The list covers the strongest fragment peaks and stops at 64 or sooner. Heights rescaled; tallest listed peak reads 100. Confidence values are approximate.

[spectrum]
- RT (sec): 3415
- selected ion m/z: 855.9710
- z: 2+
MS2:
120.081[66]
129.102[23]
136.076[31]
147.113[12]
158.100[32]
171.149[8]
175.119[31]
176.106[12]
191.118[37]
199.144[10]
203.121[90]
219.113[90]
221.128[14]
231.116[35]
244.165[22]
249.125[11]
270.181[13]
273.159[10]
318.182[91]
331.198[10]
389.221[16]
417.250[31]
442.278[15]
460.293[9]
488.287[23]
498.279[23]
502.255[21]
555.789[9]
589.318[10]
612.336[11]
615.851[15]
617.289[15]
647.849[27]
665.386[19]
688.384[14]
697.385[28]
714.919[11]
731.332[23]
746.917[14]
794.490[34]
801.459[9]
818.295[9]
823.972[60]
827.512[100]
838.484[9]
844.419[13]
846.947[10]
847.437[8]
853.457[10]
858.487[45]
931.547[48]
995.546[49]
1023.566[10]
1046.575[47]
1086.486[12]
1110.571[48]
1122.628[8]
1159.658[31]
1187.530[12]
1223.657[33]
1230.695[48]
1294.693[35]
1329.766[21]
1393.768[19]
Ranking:
1) AFVVALDHGLVM(ox)GPLR, probability 99%
PTMs: oxidation on M12
Precursor error: -0.7 ppm
Backbone bonds with an ion: 12 of 15
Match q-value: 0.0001
Precursor neutral mass: 1709.927 Da
Peak labels: 120.081 = imm(F), 171.149 = internal-VV-CO, 175.119 = y_1+, 191.118 = a_2+, 199.144 = internal-VV, 219.113 = b_2+, 270.181 = internal-VVA, 318.182 = b_3+, 417.250 = b_4+, 442.278 = y_4+, 460.293 = a_5+, 488.287 = b_5+, 498.279 = y_9++, 555.789 = y_10++, 589.318 = y_5+, 612.336 = y_11++, 615.851 = y_12-CH4SO++, 647.849 = y_12++, 665.386 = y_13-CH4SO++, 688.384 = y_6+, 697.385 = y_13++, 714.919 = y_14-CH4SO++, 746.917 = y_14++, 794.490 = y_8-CH4SO+, 801.459 = y_7+, 823.972 = parent-CH4SO++, 853.457 = b_8+, 858.487 = y_8+, 931.547 = y_9-CH4SO+, 995.546 = y_9+, 1023.566 = b_10+, 1046.575 = y_10-CH4SO+, 1110.571 = y_10+, 1122.628 = b_11+, 1159.658 = y_11-CH4SO+, 1223.657 = y_11+, 1230.695 = y_12-CH4SO+, 1294.693 = y_12+, 1329.766 = y_13-CH4SO+, 1393.768 = y_13+

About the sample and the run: Recorded for this sample: organism: Metallosphaera javensis; material: whole cells; treatment: none (host monoculture). Cleavage enzyme: trypsin. Mass spectrometer Orbitrap Exploris 480, fragmentation HCD.